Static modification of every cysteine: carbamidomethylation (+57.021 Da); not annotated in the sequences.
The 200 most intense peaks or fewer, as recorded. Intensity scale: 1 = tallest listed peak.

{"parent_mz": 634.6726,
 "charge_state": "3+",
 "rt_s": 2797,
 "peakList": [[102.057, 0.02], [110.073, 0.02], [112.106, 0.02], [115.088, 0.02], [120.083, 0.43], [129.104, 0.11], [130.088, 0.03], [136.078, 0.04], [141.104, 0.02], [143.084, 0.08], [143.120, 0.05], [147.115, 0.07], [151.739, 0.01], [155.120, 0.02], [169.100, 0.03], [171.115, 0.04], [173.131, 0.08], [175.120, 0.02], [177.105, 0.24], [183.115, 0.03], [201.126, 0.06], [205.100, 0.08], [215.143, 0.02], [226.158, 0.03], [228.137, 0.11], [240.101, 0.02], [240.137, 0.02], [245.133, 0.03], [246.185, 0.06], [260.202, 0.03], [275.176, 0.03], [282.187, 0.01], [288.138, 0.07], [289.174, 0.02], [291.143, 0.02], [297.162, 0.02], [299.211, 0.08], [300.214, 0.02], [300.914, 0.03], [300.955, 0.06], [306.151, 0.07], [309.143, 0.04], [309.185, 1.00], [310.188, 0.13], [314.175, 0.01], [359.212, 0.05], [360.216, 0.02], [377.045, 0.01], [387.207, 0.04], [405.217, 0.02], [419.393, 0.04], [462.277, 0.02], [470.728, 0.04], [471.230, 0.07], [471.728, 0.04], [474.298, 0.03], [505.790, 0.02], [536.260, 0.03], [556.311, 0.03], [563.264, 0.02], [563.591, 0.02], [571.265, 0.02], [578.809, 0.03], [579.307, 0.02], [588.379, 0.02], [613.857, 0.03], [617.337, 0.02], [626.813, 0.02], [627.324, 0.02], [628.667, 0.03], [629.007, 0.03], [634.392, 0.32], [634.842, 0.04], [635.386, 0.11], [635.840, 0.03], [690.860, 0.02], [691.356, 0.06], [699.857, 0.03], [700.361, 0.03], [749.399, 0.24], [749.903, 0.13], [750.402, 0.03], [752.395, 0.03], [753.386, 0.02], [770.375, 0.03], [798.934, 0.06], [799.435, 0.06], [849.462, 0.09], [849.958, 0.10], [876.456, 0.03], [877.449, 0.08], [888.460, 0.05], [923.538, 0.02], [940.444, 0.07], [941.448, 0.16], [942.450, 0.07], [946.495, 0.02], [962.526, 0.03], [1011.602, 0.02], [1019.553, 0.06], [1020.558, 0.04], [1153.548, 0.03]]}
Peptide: GFTVVQNHGPIYDEVVK, 0.99
Modifications: none; Molecular formula: C87H132N22O26; Precursor error: +14.5 ppm; Intensity explained: 41%; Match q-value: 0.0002; Source protein: Xaa-Pro peptidase family protein (RAK27_06660, A0AAW9JXH0); Taxon: Carnobacterium maltaromaticum; Measured neutral mass: 1900.996 Da; Residues whose order the peaks leave open: G1-F2, Q6-N7, P10-I11, Y12-D13
What each peak is: 147.115 = y1 | 246.185 = y2 | 173.131 = y3²⁺ | 474.298 = y4 | 752.395 = y6 | 962.526 = y8 | 1019.553 = y9 | 578.809 = y10²⁺ | 699.857 = y12²⁺ | 749.399 = y13²⁺ | 798.934 = y14²⁺ | 849.462 = y15²⁺ | 205.100 = b2 | 306.151 = b3 | 405.217 = b4 | 129.104 = y1-H2O | 130.088 = y1-NH3 | 627.324 = y11-NH3²⁺ | 690.860 = y12-H2O²⁺ | 691.356 = y12-NH3²⁺ | 288.138 = b3-H2O | 387.207 = b4-H2O | 770.375 = b14-H2O²⁺ | 177.105 = a2 | 628.667 = parent-H2O³⁺ | 102.057 = immonium E | 110.073 = immonium H | 120.083 = immonium F | 136.078 = immonium Y | 579.307 = y10²⁺ 13C | 629.007 = parent-H2O³⁺ 13C | 700.361 = y12²⁺ 13C | 749.903 = y13²⁺ 13C | 750.402 = y13²⁺ 13C2 | 799.435 = y14²⁺ 13C | 849.958 = y15²⁺ 13C | 1020.558 = y9 13C

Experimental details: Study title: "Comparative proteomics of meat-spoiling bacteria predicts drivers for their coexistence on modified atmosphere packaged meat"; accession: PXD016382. Experimental condition: material: bacterial cells; medium: meat simulation medium; time: exponential growth phase. Protease for the digest: trypsin. Mass spectrometer: Q Exactive HF-X. Fragmentation method: HCD.